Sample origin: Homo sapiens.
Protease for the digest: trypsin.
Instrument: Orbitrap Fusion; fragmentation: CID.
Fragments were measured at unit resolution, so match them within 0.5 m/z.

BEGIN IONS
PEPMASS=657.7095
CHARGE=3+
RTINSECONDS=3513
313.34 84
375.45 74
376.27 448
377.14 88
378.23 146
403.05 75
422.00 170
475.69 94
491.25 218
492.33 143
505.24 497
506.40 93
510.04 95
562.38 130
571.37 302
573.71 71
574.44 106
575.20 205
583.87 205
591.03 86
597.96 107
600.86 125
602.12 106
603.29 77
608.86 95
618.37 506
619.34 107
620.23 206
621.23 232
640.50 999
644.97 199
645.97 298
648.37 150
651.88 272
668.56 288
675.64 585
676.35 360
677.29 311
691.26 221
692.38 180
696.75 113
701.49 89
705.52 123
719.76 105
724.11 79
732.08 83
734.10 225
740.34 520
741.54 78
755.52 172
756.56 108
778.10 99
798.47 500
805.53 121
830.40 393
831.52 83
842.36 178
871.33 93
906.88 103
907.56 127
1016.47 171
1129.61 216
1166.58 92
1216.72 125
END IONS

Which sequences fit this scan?
(+229.16)-MVLQEWLSHLEK(+229.16) (0.99)

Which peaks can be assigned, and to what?
- y3, 618.37
- b11++, 798.47
- y2, 505.24
- y1, 376.27
- b5, 830.40
- y7++, 571.37
- prec-H2O+++, 651.88
- b10++, 734.10
- b7, 1129.61
- y5, 842.36
- y4, 755.52
- b6, 1016.47
- y4++, 378.23
- y7-H2O++, 562.38
- b8, 1216.72
- y3 M+1, 619.34
- b8++, 608.86
- y2 M+1, 506.40
- b4, 701.49
- y1 M+1, 377.14
- b5 M+1, 831.52

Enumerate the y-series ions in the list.
y1, y2, y3, y4, y5 and y7.

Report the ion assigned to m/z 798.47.
m/z 798.47 = b11++; the first 11 residues (MVLQEWLSHLE), charge 2+.

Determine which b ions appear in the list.
b4, b5, b6, b7, b8, b10 and b11.